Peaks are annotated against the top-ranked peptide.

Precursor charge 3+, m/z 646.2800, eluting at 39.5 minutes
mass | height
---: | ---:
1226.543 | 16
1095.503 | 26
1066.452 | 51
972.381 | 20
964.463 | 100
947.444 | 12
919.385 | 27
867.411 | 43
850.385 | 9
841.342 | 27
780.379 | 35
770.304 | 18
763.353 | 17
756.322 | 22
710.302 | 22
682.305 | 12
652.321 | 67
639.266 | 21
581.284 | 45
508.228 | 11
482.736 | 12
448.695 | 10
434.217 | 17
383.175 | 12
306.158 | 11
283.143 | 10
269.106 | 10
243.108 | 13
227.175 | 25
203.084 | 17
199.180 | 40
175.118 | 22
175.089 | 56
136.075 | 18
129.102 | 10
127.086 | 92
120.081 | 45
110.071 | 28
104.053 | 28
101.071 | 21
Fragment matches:
mz,ion
175.12,y1
306.16,y2
434.22,y3
581.28,y4
652.32,y5
780.38,y6
867.41,y7
964.46,y8
482.74,y8^2
1095.50,y9
1226.54,y10
682.31,y11^2
203.08,b2
710.30,b6
841.34,b7
972.38,b8
763.35,y6-NH3
850.39,y7-NH3
947.44,y8-NH3
175.09,a2
243.11,internal NQ
269.11,internal HM
508.23,internal NQQH
101.07,imm. Q
104.05,imm. M
110.07,imm. H
120.08,imm. F
Assignment: AMNQQHMMPSQAFQMR isolated at M+1 (90%)
Molecular formula: C79H126N26O23S4
Theoretical neutral mass: 1934.8372 Da
Share of listed intensity explained: 68%
Protein match: Forkhead box protein J3 (FOXJ3, Q9UPW0)
Residues: 589-604
Taxon: Homo sapiens
Residues the ladder does not order: A1-M2, N3-Q5

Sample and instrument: Organism of origin: Homo sapiens. Sample details: strain: HEK293; material: cells; extract: total proteome; method: SILAC labelling; fraction: 14. Protease: trypsin. Fragmentation was done with HCD.